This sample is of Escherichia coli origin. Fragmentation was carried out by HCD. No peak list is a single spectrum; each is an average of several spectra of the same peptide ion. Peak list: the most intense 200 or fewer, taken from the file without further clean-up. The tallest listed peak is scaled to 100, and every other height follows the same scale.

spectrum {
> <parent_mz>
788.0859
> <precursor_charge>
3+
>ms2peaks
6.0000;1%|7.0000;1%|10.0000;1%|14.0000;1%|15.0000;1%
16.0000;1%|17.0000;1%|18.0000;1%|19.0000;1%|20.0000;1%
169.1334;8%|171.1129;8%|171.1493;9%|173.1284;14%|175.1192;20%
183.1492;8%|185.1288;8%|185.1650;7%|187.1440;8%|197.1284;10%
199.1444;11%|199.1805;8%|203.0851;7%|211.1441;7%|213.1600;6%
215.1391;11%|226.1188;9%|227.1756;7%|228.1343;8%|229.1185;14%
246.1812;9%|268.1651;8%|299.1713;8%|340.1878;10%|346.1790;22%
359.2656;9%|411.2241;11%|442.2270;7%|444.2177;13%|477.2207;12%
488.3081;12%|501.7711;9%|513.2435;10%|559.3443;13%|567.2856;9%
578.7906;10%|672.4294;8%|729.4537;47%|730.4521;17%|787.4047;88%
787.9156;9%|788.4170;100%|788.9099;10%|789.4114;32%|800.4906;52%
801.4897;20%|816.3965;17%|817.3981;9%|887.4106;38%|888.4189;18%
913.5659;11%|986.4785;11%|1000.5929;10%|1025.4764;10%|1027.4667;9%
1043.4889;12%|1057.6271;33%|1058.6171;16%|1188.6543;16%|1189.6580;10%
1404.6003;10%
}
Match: VVM[Oxidation]MPLEASSLMGSIAGIAELVK - 95%; or VVMM[Oxidation]PLEASSLMGSIAGIAELVK - 5%
Same sequence; the site is what is uncertain.
Monoisotopic mass: 2361.2358 Da; Matched intensity: 45%; Bonds covered: 15 of 22; Source protein: Protein QmcA (qmcA, P0AA53); Order not fixed by the main ion series: P5-E7, A8-L11, V22-K23
Matched peaks for the first candidate:
| m/z | ion |
|---|---|
| 171.1129 | int GI |
| 171.1493 | a2 |
| 183.1492 | int PL-CO |
| 185.1288 | int IA |
| 185.1650 | int LV-CO |
| 199.1444 | b2 |
| 211.1441 | int PL |
| 213.1600 | int LV |
| 246.1812 | y2 |
| 340.1878 | int PLE |
| 346.1790 | b3 |
| 359.2656 | y3 |
| 411.2241 | int PLEA |
| 477.2207 | b4 |
| 488.3081 | y4 |
| 559.3443 | y5 |
| 672.4294 | y6 |
| 729.4537 | y7 |
| 730.4521 | y7 isotope |
| 800.4906 | y8 |
| 801.4897 | y8 isotope |
| 816.3965 | b7 |
| 817.3981 | b7 isotope |
| 913.5659 | y9 |
| 1000.5929 | y10 |
| 1043.4889 | b10-H2O |
| 1057.6271 | y11 |
| 1058.6171 | y11 isotope |
| 1188.6543 | y12 |
| 1189.6580 | y12 isotope |